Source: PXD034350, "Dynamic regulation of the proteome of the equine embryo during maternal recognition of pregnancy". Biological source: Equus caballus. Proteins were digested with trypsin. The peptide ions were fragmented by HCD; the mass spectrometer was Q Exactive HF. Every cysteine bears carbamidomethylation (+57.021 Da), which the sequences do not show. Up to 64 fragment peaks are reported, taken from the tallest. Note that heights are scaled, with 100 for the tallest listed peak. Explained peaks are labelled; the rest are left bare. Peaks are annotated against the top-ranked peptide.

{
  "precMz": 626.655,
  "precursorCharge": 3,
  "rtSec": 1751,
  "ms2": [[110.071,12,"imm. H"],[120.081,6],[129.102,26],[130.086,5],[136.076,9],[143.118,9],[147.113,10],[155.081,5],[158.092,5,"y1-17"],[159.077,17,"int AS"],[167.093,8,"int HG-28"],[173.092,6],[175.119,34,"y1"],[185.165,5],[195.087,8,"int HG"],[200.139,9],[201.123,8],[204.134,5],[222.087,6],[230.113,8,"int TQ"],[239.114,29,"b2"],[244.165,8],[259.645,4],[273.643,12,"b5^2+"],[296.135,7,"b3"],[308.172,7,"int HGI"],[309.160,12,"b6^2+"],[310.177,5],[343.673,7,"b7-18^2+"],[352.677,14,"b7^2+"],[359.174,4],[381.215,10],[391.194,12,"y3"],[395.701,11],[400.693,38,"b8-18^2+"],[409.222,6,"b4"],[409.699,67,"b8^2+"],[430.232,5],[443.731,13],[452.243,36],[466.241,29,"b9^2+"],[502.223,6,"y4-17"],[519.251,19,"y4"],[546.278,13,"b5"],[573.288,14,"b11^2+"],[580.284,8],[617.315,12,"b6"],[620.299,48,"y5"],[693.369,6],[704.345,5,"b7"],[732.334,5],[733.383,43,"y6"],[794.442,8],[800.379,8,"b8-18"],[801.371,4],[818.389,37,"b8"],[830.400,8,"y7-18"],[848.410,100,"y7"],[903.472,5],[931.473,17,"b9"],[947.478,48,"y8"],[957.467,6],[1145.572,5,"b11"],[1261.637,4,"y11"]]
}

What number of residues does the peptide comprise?
The peptide is 17 residues long.

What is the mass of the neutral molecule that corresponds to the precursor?
1876.943 Da, obtained as 3 × (m/z − 1.00728).

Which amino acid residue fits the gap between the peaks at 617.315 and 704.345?
The step is 87.030; serine (S) has residue mass 87.032 and matches it.

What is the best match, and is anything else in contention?
THGIHASNIVDLTQTDR
Confidence: 0.99

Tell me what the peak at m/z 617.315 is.
The annotation at m/z 617.315 is b6, which stands for the first 6 residues (THGIHA), charge 1+.

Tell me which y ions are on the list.
y1, y3, y4, y5, y6, y7, y8 and y11.

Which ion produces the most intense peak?
At m/z 848.410 the ion is y7, which denotes the last 7 residues (DLTQTDR), charge 1+.